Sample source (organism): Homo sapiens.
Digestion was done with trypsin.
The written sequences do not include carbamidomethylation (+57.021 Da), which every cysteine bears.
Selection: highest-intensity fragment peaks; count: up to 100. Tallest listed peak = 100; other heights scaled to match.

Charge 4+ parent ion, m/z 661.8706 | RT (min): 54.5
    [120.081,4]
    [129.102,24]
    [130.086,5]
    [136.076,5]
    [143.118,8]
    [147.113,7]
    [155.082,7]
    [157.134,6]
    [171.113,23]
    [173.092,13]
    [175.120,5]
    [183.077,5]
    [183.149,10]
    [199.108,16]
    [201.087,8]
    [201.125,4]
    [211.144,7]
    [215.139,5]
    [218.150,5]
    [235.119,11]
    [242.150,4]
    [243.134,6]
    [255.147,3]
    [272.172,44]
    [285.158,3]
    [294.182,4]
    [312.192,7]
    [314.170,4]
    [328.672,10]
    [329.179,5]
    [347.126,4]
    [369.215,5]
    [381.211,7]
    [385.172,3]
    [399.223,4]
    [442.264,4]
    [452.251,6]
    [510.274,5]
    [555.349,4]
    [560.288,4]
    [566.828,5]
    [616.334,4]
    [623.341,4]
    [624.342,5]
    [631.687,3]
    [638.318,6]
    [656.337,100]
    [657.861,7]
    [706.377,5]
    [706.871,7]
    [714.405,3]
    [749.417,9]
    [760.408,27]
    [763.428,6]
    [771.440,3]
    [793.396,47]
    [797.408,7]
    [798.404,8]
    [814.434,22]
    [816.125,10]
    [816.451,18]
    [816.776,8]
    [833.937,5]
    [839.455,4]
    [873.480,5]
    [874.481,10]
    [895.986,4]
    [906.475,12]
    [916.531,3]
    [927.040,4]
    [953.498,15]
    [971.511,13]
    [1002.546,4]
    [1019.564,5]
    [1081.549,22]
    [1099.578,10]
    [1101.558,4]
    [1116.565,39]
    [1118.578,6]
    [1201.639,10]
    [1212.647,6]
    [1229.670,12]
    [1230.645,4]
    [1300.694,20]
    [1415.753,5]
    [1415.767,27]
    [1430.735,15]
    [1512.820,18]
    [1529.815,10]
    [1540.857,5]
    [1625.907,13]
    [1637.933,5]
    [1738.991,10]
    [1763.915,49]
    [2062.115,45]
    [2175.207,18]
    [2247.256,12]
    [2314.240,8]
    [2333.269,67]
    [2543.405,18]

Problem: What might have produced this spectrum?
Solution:
1. TPLSALGLKPHNPADILLHPTGEPR - confident

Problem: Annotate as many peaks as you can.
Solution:
656.34	y6
2333.27	y22
1763.92	y16
793.40	y7
2062.12	y19
272.17	y2
1415.77	y13
171.11	a2
1300.69	y12-H2O
2175.21	y20
1512.82	b15
2543.41	y24
199.11	b2
1625.91	b16
1229.67	y11-H2O
906.48	y8
235.12	int PH
816.13	y23^3
183.15	int PL-CO
1529.82	y14
1738.99	b17
328.67	y6^2
749.42	y21^3
381.21	b4-H2O
312.19	b3
211.14	int PL
452.25	b5-H2O
329.18	int SALG
175.12	y1
566.83	y10^2
833.94	y15^2
624.34	y11^2
1019.56	y9
369.22	int PLSA
1002.55	y9-NH3
242.15	int ALG
399.22	b4
1230.65	y11-NH3
294.18	b3-H2O
201.13	int LS
255.15	y2-NH3
385.17	int PTGE